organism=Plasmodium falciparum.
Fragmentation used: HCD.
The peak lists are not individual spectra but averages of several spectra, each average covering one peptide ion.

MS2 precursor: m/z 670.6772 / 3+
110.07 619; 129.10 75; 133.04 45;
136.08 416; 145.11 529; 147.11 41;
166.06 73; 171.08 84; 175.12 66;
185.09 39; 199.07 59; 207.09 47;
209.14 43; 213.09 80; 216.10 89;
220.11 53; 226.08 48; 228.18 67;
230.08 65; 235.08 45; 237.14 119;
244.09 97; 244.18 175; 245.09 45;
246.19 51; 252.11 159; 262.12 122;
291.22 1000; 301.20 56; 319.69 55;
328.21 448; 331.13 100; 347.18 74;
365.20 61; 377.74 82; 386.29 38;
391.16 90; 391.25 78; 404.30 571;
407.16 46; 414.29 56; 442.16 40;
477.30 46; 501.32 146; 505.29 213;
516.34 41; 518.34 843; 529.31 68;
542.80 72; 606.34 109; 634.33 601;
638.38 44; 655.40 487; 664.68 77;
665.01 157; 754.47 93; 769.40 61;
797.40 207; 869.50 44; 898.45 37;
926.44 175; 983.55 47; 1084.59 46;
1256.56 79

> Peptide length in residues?
14 residues.

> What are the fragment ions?
y1 +K[iTRAQ4plex] 291.22 | y2 +I 404.30 | y3 +N 518.34 | y4 +H 655.40 | y4++ 328.21 | y5 +V 754.47 | y5++ 377.74 | y6 +D 869.50 | y7 +N 983.55 | y8 +T 1084.59 | y8++ 542.80 | b1 +[iTRAQ4plex]-V 244.18 | b2 +F 391.25 | b3 +N 505.29 | b4 +E 634.33 | b5 +Y 797.40 | b6 +E 926.44 | b9 +TND 1256.56 | y2-H2O 386.29 | y3-NH3 501.32 | y4-NH3 638.38 | y4-NH3++ 319.69 | a3 477.30 | a4 606.34 | a5 769.40 | a6 898.45 | precursor-H2O+++ 664.68 | precursor-NH3+++ 665.01 | internal-VH-CO 209.14 | internal-TN 216.10 | internal-NE-H2O 226.08 | internal-ND 230.08 | internal-VH 237.14 | internal-NE 244.09 | internal-HN 252.11 | internal-FN 262.12 | internal-TND 331.13 | internal-HNI 365.20 | internal-FNE 391.16 | internal-NEY 407.16 | imm H 110.07 | imm Y 136.08 | tag ion 145.11

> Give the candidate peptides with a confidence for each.
* [iTRAQ4plex]-VFNEYETNDVHNIK[iTRAQ4plex] [very high]

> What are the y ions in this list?
y1, y2, y3, y4, y5, y6, y7 and y8.

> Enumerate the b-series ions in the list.
b1, b2, b3, b4, b5, b6 and b9.

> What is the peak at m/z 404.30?
That's y2 at m/z 404.30, in other words the last 2 residues (IK), charge 1+.